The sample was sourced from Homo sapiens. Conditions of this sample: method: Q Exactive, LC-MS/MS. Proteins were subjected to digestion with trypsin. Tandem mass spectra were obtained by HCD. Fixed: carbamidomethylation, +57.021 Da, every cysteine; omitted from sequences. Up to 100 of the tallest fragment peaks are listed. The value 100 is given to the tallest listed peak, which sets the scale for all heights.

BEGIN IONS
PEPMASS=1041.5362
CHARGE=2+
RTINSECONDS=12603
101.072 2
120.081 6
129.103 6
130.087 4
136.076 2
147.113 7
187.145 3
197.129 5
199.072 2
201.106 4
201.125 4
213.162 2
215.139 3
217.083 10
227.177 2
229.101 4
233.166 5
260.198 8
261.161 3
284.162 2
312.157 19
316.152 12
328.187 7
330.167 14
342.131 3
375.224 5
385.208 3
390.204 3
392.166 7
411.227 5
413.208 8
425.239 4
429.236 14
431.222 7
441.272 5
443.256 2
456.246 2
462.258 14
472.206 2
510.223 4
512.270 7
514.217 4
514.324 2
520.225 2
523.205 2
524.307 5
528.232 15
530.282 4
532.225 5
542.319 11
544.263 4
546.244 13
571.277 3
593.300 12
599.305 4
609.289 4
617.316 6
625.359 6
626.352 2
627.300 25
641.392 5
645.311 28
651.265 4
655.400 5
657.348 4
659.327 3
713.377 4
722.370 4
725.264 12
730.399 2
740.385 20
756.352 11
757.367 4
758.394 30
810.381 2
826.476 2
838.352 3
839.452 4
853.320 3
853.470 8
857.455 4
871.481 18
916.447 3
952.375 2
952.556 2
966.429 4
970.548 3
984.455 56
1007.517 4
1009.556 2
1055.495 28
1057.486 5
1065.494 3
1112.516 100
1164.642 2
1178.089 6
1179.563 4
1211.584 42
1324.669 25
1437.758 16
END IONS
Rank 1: DTITDVLLVGAPMYMSDLK (99%)
Modifications: none | Calculated mass: 2081.0425 Da | Protein: Integrin alpha-2 (ITGA2, P17301) | Position in protein: 503-521 | Measured neutral mass: 2081.058 Da | Stretches of unproven order: D1-T2, T4-D5, P12-Y14
Peak annotations:
- y1-H2O, 129.10
- y1-NH3, 130.09
- imm Y, 136.08
- y1, 147.11
- internal TI-CO, 187.15
- internal TI-H2O, 197.13
- b2-H2O, 199.07
- internal PM-CO, 201.11
- internal VL, 213.16
- internal TI, 215.14
- b2, 217.08
- internal LL, 227.18
- internal PM, 229.10
- y2, 260.20
- b3-H2O, 312.16
- internal TDV, 316.15
- internal DVL, 328.19
- b3, 330.17
- y3, 375.22
- internal PMY, 392.17
- b4-H2O, 413.21
- internal ITDV, 429.24
- internal DVLL, 441.27
- y4, 462.26
- internal PMYM, 523.21
- b5-H2O, 528.23
- b5, 546.24
- y5, 593.30
- a6, 617.32
- b6-H2O, 627.30
- b6, 645.31
- internal PMYMSD, 725.26
- a7, 730.40
- b7-H2O, 740.39
- b7, 758.39
- b8-H2O, 853.47
- b8, 871.48
- b9, 970.55
- y8, 984.46
- b10-H2O, 1009.56
- y9, 1055.50
- y10, 1112.52
- y11, 1211.58
- y12, 1324.67
- y13, 1437.76